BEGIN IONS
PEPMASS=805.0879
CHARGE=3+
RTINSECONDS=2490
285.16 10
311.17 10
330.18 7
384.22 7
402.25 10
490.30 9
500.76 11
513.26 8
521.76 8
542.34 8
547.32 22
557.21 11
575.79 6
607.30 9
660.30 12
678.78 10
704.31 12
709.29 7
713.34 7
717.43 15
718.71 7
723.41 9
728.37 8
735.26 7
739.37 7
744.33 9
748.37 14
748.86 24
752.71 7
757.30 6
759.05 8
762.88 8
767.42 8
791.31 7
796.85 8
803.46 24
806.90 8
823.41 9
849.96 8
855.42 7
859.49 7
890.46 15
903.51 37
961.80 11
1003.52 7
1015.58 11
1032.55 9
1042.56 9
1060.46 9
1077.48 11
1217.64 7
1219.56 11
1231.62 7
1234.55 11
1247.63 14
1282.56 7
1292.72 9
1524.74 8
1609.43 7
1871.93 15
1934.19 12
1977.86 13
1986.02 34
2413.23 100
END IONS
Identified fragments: 402.25 [y7++], 1247.63 [y11], 1524.74 [y13], 762.88 [y13++], 1871.93 [y16], 1042.56 [y18++], 330.18 [b3], 542.34 [b5]
Top candidate: SNKVIYAIYNDDDVLMNAVKK, highly likely, 90%
PTMs: none | Monoisotopic mass: 2412.2359 Da | Precursor mass error: +2.5 ppm | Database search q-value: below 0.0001 | Protein: Quinol:cytochrome c oxidoreductase membrane protein (SAMN05444388_101278, A0A1M5G713) | Observed mass: 2412.242 Da | Order taken from the database: S1-K3, V4-I5, Y6-I8, Y9-N10, D11-V14, L15-K21
Another precursor seems to contribute: EM[Oxidation]IWQGEGLGTLTR [z=2] - 490.30 [y4], 547.32 [y5], 704.31 [b5], 717.43 [y7], 1217.64 [y11]

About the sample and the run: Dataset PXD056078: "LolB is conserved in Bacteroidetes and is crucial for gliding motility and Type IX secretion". The sample originates from Flavobacterium johnsoniae. The protein sample was treated with trypsin for digestion. The mass spectrometer was timsTOF Pro.